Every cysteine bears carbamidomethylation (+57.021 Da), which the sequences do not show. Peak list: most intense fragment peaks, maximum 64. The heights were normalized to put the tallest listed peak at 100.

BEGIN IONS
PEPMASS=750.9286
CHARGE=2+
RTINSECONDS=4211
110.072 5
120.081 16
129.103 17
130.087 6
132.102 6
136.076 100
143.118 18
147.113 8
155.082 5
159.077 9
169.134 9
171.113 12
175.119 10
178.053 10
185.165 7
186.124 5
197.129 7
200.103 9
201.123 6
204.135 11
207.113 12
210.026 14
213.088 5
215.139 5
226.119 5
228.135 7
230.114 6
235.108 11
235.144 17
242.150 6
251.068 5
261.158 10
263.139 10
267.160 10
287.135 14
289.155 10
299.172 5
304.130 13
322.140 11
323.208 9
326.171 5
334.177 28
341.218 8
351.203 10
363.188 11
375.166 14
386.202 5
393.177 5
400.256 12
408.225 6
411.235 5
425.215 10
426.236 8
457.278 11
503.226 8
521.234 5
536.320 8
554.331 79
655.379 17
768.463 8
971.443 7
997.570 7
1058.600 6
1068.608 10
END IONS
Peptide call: GIYVATQLTPGPVGK
Posterior probability: 99%
Mods: none
Chemical formula: C69H113N17O20
Calculated monoisotopic mass: 1499.8348 Da
Mass error: +5.2 ppm
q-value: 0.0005
Measured neutral mass: 1499.843 Da
Peak labels: 129.103 y1-H2O, 130.087 y1-NH3, 136.076 immonium Y, 143.118 a2, 147.113 y1, 155.082 internal PG, 169.134 internal PV-CO, 171.113 b2, 186.124 y2-H2O, 197.129 internal PV, 204.135 y2, 215.139 internal LT, 230.114 internal TQ, 235.144 internal YV-CO, 242.150 internal QL, 263.139 internal YV, 334.177 b3, 351.203 internal PGPV, 400.256 y4, 408.225 internal PGPVG, 457.278 y5, 554.331 y6, 655.379 y7, 768.463 y8, 997.570 y10, 1068.608 y11

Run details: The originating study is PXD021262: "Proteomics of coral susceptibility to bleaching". Experimental condition: organism: Montipora capitata; material: coral tissue and skeletal matrix. The proteins were cleaved with trypsin. Instrument and fragmentation method: Q Exactive, HCD.